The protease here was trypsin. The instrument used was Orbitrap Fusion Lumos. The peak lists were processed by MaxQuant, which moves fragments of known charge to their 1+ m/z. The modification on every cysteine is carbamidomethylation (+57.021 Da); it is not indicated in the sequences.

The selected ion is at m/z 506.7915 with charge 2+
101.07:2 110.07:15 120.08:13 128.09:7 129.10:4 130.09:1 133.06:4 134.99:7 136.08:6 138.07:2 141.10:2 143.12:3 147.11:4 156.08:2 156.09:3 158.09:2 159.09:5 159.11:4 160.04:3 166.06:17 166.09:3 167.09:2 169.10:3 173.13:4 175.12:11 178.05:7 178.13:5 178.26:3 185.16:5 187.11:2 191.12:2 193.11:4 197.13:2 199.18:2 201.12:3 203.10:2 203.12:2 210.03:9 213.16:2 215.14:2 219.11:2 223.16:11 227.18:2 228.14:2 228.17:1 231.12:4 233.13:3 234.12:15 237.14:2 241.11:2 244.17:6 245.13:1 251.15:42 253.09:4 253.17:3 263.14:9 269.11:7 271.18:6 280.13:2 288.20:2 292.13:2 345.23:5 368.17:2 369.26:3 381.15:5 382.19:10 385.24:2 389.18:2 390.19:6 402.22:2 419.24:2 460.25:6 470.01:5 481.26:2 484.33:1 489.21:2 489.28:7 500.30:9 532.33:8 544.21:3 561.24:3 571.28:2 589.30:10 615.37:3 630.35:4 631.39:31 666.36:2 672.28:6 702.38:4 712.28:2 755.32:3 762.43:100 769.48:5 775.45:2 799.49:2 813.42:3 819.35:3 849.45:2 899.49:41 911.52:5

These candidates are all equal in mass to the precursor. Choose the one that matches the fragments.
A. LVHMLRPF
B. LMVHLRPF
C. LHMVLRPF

Answer: C (LHMVLRPF). Matched b and y fragment ions: 7 for A, 7 for B and 10 for C.

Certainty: firm, 99%
Assigned peaks:
- Imm-H, 110.07
- Imm-F, 120.08
- y1+, 166.09
- int(VL-CO), 185.16
- int(MV-CO), 203.12
- int(VL), 213.16
- a2+, 223.16
- int(MV), 231.12
- int(HM-CO), 241.11
- y2-H2O+, 245.13
- b2+, 251.15
- y2+, 263.14
- int(HM), 269.11
- int(HMV), 368.17
- int(VLR), 369.26
- b3+, 382.19
- y3-NH3+, 402.22
- y3+, 419.24
- b4+, 481.26
- int(MVLR), 500.30
- y4+, 532.33
- y5+, 631.39
- y6+, 762.43
- y7+, 899.49